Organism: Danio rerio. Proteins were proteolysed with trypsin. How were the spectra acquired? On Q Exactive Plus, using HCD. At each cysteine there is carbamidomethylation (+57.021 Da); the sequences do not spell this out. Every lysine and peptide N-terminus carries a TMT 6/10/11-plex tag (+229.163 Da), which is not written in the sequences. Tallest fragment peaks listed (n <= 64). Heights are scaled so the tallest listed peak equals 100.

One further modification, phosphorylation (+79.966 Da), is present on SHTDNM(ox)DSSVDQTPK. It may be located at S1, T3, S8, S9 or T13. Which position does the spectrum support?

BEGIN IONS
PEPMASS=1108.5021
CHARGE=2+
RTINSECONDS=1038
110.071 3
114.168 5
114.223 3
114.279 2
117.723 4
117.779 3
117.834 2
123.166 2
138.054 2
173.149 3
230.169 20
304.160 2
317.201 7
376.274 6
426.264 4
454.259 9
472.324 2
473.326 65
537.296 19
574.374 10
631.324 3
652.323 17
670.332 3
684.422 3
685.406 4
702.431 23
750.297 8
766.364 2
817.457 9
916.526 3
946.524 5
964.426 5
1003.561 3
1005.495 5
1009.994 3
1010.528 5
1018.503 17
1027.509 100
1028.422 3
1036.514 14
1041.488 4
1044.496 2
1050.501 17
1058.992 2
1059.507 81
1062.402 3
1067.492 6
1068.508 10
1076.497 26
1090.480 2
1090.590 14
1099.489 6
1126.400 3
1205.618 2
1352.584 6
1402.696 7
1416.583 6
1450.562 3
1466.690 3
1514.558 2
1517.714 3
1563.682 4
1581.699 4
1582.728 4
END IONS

Ion evidence (b1 at 317.201 and b2 at 454.259) fits T3, not S1. It is T3, and not S8, that fits b4 at 750.297, y8 at 1090.590 and y11 at 1466.690. T3 accounts for b4 at 750.297, y7 at 1003.561 and y8 at 1090.590, which S9 cannot do. The peptide is SHT(ph)DNM(ox)DSSVDQTPK, with the modification on T3.

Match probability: 0.99
Assignments: imm. H 110.071; intact tag 230.169; b1 317.201; y1 376.274; a2 426.264; b2 454.259; y2 473.326; b3-H3PO4 537.296; y3 574.374; b4-H3PO4 652.323; y4-H2O 684.422; y4-NH3 685.406; y4 702.431; b4 750.297; b5-H3PO4 766.364; y5 817.457; y6 916.526; y7 1003.561; b7-H3PO4 1028.422; p-H3PO4 2+ 1059.507; b7-CH4SO 1062.402; p-CH4SO 2+ 1076.497; y8 1090.590; p-H2O 2+ 1099.489; b7 1126.400; y9 1205.618; y11-CH4SO 1402.696; b11-H3PO4 1416.583; b11-CH4SO 1450.562; y11 1466.690; b11 1514.558; y12-CH4SO 1517.714